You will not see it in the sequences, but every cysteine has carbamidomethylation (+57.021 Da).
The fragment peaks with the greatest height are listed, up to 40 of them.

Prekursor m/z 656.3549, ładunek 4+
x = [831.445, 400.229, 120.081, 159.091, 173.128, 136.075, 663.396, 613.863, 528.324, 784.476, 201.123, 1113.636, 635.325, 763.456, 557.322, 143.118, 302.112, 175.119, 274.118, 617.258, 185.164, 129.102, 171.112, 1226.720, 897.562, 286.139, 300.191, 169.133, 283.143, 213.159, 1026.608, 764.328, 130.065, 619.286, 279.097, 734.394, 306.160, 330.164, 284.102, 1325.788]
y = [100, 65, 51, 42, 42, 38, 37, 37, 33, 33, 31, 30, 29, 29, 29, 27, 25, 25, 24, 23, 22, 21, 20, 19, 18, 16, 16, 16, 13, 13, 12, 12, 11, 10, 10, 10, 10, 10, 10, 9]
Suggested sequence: VADWFYDSISIVLSEIQKKPQR, almost certain, 99%
Modifications: none; Molecular formula: C121H188N30O35; Explained intensity: 75%; Bond coverage: 13 of 21; Source protein: Nucleotidyltransferase MB21D2 (MB21D2, Q8IYB1); Position in protein: 184-205; Species: Homo sapiens; Measured neutral mass: 2621.390 Da
Matched peaks: 120.081: immonium F | 136.075: immonium Y | 143.118: a2+ | 159.091: immonium W | 171.112: b2+ | 173.128: SI-CO internal | 175.119: y1+ | 185.164: IV-CO internal | 201.123: SI internal | 213.159: IV internal | 274.118: DW-CO internal | 279.097: YD internal | 286.139: b3+ | 300.191: SIV internal | 302.112: DW internal | 330.164: LSE internal | 400.229: y3+ | 528.324: y4+ | 557.322: y9++ | 613.863: y10++ | 619.286: b5+ | 663.396: y11++ | 763.456: y13++ | 784.476: y6+ | 897.562: y7+ | 1026.608: y8+ | 1113.636: y9+ | 1226.720: y10+ | 1325.788: y11+

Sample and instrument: Sample: Homo sapiens. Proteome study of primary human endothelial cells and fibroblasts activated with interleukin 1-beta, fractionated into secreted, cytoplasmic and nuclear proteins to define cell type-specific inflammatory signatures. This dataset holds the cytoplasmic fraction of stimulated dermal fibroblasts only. Sample details: material: primary fibroblasts; treatment: interleukin 1-beta; extract: cytoplasmic fraction; method: Q Exactive, data-dependent, label-free. The sample was digested using trypsin. The experiment used HCD for fragmentation.